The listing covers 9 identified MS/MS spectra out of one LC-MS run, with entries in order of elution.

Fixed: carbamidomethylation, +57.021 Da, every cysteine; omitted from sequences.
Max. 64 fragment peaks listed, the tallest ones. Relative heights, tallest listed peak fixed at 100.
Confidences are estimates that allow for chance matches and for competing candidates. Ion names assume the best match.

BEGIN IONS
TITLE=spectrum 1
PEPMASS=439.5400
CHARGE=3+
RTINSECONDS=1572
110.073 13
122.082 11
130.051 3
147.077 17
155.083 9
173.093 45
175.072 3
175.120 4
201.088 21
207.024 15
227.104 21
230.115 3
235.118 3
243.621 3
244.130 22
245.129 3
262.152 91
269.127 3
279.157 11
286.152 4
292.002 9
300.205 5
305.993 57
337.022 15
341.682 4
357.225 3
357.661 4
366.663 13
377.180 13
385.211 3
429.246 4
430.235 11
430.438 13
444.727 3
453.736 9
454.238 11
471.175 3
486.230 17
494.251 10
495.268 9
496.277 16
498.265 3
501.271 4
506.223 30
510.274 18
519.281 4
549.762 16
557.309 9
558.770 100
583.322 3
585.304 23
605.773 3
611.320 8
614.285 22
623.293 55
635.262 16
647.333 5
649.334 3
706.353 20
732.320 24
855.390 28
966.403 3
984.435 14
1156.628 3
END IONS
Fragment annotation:
a2	173.093
y1	175.120
b2	201.088
int. PE	227.104
b4(2+)	243.621
y2-NH3	245.129
y2	262.152
int. ER	286.152
b6(2+)	341.682
y6-H2O(2+)	357.661
y6(2+)	366.663
y3	377.180
int. PEED	471.175
b4	486.230
y8(2+)	494.251
y4	506.223
y9-H2O(2+)	549.762
a5	557.309
y9(2+)	558.770
b5	585.304
y10-H2O(2+)	614.285
y10(2+)	623.293
y5	635.262
y6	732.320
Proposed sequence: AEERVPEEDSR
P(correct): 90%

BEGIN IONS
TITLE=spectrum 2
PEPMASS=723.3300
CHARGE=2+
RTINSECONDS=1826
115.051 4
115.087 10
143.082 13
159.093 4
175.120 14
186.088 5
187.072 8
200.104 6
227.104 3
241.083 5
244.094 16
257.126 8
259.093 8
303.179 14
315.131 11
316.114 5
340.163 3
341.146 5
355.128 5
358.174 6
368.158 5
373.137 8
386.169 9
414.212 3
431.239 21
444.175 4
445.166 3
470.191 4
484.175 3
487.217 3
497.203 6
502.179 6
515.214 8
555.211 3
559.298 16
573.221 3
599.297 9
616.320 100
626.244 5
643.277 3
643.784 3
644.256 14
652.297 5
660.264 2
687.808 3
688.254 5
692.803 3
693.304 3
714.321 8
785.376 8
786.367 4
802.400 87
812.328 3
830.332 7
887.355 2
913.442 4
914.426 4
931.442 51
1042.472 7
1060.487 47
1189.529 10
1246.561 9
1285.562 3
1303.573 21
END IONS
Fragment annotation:
int. GG	115.051
a2	115.087
b2	143.082
imm(W)	159.093
y1	175.120
int. GQ	186.088
int. GE	187.072
b3	200.104
int. EE-H2O	241.083
int. GGE	244.094
b4	257.126
int. EE	259.093
y2	303.179
int. AGGE	315.131
int. GEE	316.114
a5	358.174
b5-H2O	368.158
int. GGEE	373.137
b5	386.169
y3-NH3	414.212
y3	431.239
a6	487.217
b6-H2O	497.203
b6	515.214
y4	559.298
y5-NH3	599.297
y5	616.320
b7-H2O	626.244
b7	644.256
y11(2+)	652.297
y12(2+)	687.808
precursor-H2O(2+)	714.321
y6-NH3	785.376
y6	802.400
b8-H2O	812.328
b8	830.332
b9	887.355
y7	931.442
y8-H2O	1042.472
y8	1060.487
y9	1189.529
y10	1246.561
y11-H2O	1285.562
y11	1303.573
Proposed sequence: AAGGEEEWGQQQR
P(correct): 99%

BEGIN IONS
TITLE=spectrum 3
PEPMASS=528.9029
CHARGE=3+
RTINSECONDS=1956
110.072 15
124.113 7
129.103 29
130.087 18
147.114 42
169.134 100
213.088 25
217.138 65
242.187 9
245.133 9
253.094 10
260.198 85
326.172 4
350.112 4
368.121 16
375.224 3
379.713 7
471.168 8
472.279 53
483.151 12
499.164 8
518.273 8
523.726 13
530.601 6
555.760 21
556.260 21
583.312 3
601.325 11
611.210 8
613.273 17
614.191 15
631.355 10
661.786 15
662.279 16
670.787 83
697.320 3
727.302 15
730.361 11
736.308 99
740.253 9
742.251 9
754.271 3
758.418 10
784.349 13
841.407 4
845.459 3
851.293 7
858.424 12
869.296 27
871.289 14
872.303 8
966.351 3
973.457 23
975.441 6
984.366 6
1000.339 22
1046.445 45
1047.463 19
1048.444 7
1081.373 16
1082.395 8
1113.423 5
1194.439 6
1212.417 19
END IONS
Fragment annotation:
imm(H)	110.072
y1-H2O	129.103
y1-NH3	130.087
y1	147.114
int. PD	213.088
a2	217.138
y2-H2O	242.187
b2	245.133
int. DH	253.094
y2	260.198
int. PDL	326.172
int. DDH	368.121
y3	375.224
y4	472.279
int. DDHD	483.151
int. MDDH	499.164
y9(2+)	555.760
y9(2+)+i	556.260
y5-H2O	583.312
y5	601.325
y10(2+)	613.273
y11-H2O(2+)	661.786
y11-NH3(2+)	662.279
y11(2+)	670.787
y12-H2O(2+)	727.302
y6	730.361
y12(2+)	736.308
y7	858.424
y8	973.457
b9	1113.423
Proposed sequence: LMDDHDQEEPDLK
P(correct): 99%

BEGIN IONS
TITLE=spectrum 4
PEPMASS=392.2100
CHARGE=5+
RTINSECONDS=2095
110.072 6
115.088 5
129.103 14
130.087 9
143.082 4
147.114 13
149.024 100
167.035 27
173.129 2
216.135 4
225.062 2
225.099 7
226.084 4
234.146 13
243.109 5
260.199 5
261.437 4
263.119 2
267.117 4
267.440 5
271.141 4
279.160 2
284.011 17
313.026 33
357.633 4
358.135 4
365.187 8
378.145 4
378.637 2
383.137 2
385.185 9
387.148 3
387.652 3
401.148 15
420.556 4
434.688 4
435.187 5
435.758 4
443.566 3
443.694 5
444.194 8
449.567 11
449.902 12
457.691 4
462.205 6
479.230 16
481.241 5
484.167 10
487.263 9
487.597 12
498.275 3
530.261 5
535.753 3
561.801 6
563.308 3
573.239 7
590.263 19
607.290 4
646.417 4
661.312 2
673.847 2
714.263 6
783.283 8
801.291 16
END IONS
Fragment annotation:
imm(H)	110.072
a2	115.088
y1-H2O	129.103
y1-NH3	130.087
b2	143.082
y1	147.114
y2	260.199
b3	271.141
b4	385.185
y11(3+)	420.556
y8(2+)	435.758
y12(3+)	449.567
y12(3+)+i	449.902
b5-NH3	481.241
y13(3+)	487.263
y13(3+)+i	487.597
b10-NH3(2+)	535.753
y10(2+)	561.801
y6	646.417
y12(2+)	673.847
Proposed sequence: AAQNLLSHHDSHSSVILK
P(correct): 90%

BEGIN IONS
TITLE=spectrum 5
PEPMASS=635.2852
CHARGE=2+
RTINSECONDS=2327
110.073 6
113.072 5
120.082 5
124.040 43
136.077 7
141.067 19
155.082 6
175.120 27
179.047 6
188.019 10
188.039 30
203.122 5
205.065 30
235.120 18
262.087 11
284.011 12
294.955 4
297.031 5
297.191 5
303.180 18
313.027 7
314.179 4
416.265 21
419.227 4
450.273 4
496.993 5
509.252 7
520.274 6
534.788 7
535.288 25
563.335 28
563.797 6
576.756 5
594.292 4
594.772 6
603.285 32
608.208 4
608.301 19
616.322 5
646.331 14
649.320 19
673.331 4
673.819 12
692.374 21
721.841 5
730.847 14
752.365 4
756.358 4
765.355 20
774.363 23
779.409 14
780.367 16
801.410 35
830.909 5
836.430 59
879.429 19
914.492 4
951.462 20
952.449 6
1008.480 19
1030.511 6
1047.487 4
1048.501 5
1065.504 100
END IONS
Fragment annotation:
imm(F)	120.082
b2-CH4SO	141.067
y1	175.120
b2	205.065
b3	262.087
y2	303.180
y3	416.265
y4	563.335
precursor-CH4SO(2+)	603.285
y5	692.374
y6	779.409
y7	836.430
y8	951.462
y9	1008.480
y10-H2O	1047.487
y10	1065.504
Proposed sequence: GM(+15.99)GGDGSEFLQR
P(correct): 99%

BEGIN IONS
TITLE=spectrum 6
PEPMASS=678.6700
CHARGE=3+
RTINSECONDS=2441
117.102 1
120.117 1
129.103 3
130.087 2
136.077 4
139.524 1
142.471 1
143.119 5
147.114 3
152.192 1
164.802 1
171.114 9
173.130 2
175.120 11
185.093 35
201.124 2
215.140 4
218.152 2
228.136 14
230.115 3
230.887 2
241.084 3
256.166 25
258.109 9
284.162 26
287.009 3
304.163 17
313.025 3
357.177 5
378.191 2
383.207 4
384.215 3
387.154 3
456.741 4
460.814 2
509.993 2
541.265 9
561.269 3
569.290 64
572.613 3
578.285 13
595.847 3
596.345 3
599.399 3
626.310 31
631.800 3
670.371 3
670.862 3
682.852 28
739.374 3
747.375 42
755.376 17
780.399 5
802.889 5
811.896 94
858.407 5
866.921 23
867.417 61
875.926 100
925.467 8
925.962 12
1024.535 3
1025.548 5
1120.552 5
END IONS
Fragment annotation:
int. AV-CO	143.119
int. AV	171.114
y1	175.120
b2	185.093
int. VQ	228.136
int. QE-CO	230.115
a3	256.166
int. QE	258.109
b3	284.162
y2	304.163
int. VQE	357.177
y7(2+)	378.191
int. PER	383.207
int. QEE	387.154
b5	541.265
y5	561.269
y10(2+)	569.290
y11(2+)	626.310
y12(2+)	682.852
y13(2+)	747.375
y7	755.376
y14-H2O(2+)	802.889
y14(2+)	811.896
y15-H2O(2+)	866.921
y15-NH3(2+)	867.417
y15(2+)	875.926
y16(2+)	925.467
y16(2+)+i	925.962
y10-NH3	1120.552
Proposed sequence: (+42.01)-AAVQEELNPERPPGAEER
P(correct): 99%

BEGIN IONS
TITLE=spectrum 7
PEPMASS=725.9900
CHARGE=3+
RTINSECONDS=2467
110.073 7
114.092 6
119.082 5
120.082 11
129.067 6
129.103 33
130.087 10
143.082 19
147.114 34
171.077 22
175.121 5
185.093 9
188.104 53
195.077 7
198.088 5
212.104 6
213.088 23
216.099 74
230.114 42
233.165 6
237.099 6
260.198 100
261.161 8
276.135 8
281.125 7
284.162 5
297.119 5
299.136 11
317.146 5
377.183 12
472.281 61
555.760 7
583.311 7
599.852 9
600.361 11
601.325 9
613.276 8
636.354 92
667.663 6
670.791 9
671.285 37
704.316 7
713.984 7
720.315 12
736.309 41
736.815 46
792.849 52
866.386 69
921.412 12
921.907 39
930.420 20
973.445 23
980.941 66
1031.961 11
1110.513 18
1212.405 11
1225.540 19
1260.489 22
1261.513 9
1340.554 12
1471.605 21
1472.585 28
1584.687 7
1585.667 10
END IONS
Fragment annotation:
imm(H)	110.073
imm(F)	120.082
y1-H2O	129.103
y1-NH3	130.087
y1	147.114
int. PD-CO	185.093
a2	188.104
b2-H2O	198.088
int. TQ-H2O	212.104
int. PD	213.088
b2	216.099
int. TQ	230.114
int. FL-CO	233.165
y2	260.198
int. FL	261.161
int. QF	276.135
b3-H2O	299.136
b3	317.146
int. TQF	377.183
y4	472.281
y9(2+)	555.760
y5-H2O	583.311
y5	601.325
y10(2+)	613.276
y11(2+)	670.791
precursor-NH3(3+)	720.315
y12(2+)	736.309
y12(2+)+i	736.815
y13(2+)	792.849
y14(2+)	866.386
y15-H2O(2+)	921.412
y15-NH3(2+)	921.907
y15(2+)	930.420
y8	973.445
y16(2+)	980.941
y9	1110.513
y10	1225.540
y11	1340.554
y12	1471.605
y13	1584.687
Proposed sequence: NTTQFLMDDHDQEEPDLK
P(correct): 99%

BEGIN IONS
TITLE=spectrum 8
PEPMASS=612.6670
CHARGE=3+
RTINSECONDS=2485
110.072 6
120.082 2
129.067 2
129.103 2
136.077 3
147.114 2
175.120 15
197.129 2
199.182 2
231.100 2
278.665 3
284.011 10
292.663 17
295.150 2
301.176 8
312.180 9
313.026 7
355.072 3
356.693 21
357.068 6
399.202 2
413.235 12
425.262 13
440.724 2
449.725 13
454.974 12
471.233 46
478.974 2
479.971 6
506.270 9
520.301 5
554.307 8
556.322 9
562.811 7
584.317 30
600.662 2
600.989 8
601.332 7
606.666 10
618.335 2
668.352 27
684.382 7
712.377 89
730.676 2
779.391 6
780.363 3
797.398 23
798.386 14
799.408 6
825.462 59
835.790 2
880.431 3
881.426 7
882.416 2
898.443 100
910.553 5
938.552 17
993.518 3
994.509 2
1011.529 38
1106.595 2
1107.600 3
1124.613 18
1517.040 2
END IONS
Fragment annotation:
imm(H)	110.072
y1	175.120
int. TE	231.100
b5(2+)	292.663
y2-NH3	295.150
y2	312.180
b6(2+)	356.693
y6(2+)	399.202
b7(2+)	413.235
y3	425.262
y7-H2O(2+)	440.724
y7(2+)	449.725
b4	471.233
y8(2+)	506.270
b9(2+)	520.301
y4	554.307
a5	556.322
y9(2+)	562.811
b5	584.317
precursor-H2O(3+)	606.666
y5	668.352
a6	684.382
b6	712.377
y6-H2O	779.391
y6-NH3	780.363
y6	797.398
b7	825.462
y7-H2O	880.431
y7	898.443
a8	910.553
b8	938.552
y8-H2O	993.518
y8-NH3	994.509
y8	1011.529
y9-H2O	1106.595
y9-H2O+i	1107.600
y9	1124.613
Proposed sequence: RAENLQLLTENELHR
P(correct): 99%

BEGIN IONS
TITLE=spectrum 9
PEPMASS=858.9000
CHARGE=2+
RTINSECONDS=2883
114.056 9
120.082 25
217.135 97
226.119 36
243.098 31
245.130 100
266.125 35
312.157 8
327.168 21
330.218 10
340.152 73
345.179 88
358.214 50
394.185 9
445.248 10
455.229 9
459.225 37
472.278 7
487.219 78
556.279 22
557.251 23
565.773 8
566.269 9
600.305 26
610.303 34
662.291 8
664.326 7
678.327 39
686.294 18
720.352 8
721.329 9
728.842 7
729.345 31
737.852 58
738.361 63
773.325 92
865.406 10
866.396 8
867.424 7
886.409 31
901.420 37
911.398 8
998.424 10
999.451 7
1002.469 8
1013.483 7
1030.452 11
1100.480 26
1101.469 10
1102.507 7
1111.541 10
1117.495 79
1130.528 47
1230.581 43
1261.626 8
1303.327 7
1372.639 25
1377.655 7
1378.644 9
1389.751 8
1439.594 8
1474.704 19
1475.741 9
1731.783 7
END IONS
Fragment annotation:
b1	114.056
imm(F)	120.082
int. PF-CO	217.135
int. QP	226.119
b2	243.098
int. PF	245.130
int. QH	266.125
a3	312.157
y3-H2O	327.168
b3	340.152
y3	345.179
int. PFL	358.214
int. QHQ	394.185
int. PFLS	445.248
y4-H2O	455.229
a4	459.225
b4	487.219
int. YQHQ	557.251
b5	600.305
y5	610.303
y6-H2O	720.352
y6-NH3	721.329
y12-H2O(2+)	728.842
y12-NH3(2+)	729.345
y12(2+)	737.852
y6	738.361
y7	901.420
y8	1030.452
y9-NH3	1100.480
y9	1117.495
y10	1230.581
b11	1372.639
y11	1377.655
y12	1474.704
Proposed sequence: (+42.01)-AEPFLSEYQHQPQT
P(correct): 99%

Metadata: organism=Homo sapiens. Acquired with HCD fragmentation.